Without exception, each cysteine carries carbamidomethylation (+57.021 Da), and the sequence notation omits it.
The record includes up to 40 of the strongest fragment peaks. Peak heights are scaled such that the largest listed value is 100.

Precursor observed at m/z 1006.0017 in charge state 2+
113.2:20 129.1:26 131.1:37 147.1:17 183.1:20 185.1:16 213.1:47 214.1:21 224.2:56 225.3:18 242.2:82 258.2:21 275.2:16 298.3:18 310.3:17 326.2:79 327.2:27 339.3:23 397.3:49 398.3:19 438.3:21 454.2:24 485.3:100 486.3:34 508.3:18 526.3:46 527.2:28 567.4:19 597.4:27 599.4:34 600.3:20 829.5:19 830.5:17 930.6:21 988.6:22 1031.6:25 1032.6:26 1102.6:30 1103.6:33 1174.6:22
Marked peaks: 147.1 (y1 +K); 275.2 (y2 +Q); 485.3 (y4 +PL); 599.4 (y5 +N); 829.5 (y7 +TE); 930.6 (y8 +T); 1031.6 (y9 +T); 1102.6 (y10 +A); 242.2 (b2 +(+42.01)-AQ); 339.3 (b3 +P); 454.2 (b4 +D); 567.4 (b5 +L); 129.1 (y1-H2O); 258.2 (y2-NH3); 224.2 (b2-H2O); 486.3 (y4 13C)
Putative peptide: (+42.01)-AQPDLAEAAATTTENPLQK
Certainty: strong, 85%
Calculated monoisotopic mass: 2009.9906 Da
Precursor mass error: -0.9 ppm
Bonds covered: 12 of 18

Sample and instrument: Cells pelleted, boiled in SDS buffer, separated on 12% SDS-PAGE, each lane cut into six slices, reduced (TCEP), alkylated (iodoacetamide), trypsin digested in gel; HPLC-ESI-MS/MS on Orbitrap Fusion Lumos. The digest was prepared with trypsin. Acquisition was done on Orbitrap Fusion Lumos. Fragments were measured at unit resolution, so match them within 0.5 m/z.